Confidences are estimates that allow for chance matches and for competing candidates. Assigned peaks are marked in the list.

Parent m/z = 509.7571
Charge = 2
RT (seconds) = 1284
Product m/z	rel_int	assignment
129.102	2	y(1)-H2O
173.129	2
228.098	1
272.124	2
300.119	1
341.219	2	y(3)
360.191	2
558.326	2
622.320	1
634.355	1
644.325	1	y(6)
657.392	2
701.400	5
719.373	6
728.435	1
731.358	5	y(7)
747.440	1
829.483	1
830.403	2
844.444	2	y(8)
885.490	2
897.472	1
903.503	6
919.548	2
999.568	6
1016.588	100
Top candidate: SSLSESSPPK
Confidence: good, 90%
Competing matches: none close
Mods: none
Precursor mass error: +1.8 ppm
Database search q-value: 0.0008
Protein's organism: Homo sapiens
Precursor neutral mass: 1017.500 Da

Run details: Taxonomy: Homo sapiens. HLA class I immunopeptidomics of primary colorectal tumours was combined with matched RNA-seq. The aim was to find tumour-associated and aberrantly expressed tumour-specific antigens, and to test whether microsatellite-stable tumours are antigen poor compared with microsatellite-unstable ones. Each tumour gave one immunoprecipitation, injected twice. Experimental condition: material: primary tumor tissue (colon); clinical group: colorectal adenocarcinoma; extract: HLA class I peptides (W6/32 immunoprecipitation). No protease was added before measurement. Spectra were acquired on Orbitrap Ascend.